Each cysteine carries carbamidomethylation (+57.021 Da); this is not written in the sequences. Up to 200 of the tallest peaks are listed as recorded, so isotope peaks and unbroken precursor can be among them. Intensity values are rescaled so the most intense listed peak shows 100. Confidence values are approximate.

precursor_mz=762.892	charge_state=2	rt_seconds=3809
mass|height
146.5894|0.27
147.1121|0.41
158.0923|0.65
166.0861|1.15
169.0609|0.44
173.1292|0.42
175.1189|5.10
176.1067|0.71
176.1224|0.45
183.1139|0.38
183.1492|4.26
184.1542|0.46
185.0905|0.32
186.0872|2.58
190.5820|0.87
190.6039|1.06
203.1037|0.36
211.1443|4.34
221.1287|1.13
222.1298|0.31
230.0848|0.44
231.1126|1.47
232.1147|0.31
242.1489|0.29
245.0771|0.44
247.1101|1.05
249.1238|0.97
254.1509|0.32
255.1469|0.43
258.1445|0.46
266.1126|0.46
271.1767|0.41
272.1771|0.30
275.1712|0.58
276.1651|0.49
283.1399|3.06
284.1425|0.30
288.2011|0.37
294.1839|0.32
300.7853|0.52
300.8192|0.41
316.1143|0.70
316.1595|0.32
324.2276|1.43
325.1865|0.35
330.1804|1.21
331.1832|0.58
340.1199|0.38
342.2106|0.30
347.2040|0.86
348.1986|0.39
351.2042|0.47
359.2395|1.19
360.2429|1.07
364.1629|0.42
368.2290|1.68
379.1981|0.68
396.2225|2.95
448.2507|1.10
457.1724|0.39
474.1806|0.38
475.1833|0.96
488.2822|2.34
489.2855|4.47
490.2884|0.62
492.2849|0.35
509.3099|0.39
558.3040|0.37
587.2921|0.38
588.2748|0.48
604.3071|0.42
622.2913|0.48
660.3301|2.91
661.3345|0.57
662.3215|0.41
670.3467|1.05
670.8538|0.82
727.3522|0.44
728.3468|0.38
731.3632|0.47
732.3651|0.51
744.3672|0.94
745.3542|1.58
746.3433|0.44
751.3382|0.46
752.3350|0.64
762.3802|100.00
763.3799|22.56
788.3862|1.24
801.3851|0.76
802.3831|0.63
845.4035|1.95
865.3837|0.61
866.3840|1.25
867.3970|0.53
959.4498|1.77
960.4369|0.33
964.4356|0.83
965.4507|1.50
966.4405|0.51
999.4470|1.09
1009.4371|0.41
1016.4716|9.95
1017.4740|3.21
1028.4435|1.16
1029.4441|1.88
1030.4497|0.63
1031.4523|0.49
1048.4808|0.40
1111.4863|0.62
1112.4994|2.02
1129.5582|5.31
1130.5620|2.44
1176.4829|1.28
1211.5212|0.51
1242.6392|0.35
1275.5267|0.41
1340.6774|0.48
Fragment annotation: y1 +R = 175.1189 | y3 +TA = 347.2040 | y4 +T = 448.2507 | y6 +PD = 660.3301 | y7 +A = 731.3632 | y8 +G = 788.3862 | y9 +G = 845.4035 | y10 +N = 959.4498 | y11 +G = 1016.4716 | y12 +I = 1129.5582 | y13 +I = 1242.6392 | y14^2 +P = 670.3467 | b2 +AN = 186.0872 | b3 +P = 283.1399 | b4 +I = 396.2225 | b5 +I = 509.3099 | y3-17 = 330.1804 | y11-17 = 999.4470 | b2-17 = 169.0609 | b3-17 = 266.1126 | b4-17 = 379.1981 | b5-17 = 492.2849 | a2 = 158.0923 | a3 = 255.1469 | a4 = 368.2290 | internal PI-28 = 183.1492 | internal TT-18 = 185.0905 | internal TT = 203.1037 | internal PI = 211.1443 | internal PII = 324.2276 | internal NPI = 325.1865 | y1 13C = 176.1224 | internal PI-28 13C = 184.1542 | b3 13C = 284.1425 | y3-17 13C = 331.1832 | y6 13C = 661.3345 | y14^2 13C = 670.8538 | y11 13C = 1017.4740 | y12 13C = 1130.5620
Best hit: ANPIIGNGGAPDTTAR
Confidence in the match: 0.99
Modified residues: none; Molecular formula: C63H105N21O23; Theoretical neutral mass: 1523.7692 Da; Backbone bonds with an ion: 12 of 15; Protein match: Carbamoyl-phosphate synthase [ammonia], mitochondrial (Cps1, P07756); Species: Rattus norvegicus

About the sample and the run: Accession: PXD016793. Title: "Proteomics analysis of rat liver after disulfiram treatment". In terms of species, the sample is from Rattus norvegicus. Sample details: strain: Sprague-Dawley; material: liver; treatment: disulfiram; dose: 100 mg/kg body weight; medium: standard diet; time: 12 weeks. Digested with trypsin. Mass spectrometer Q Exactive, fragmentation HCD.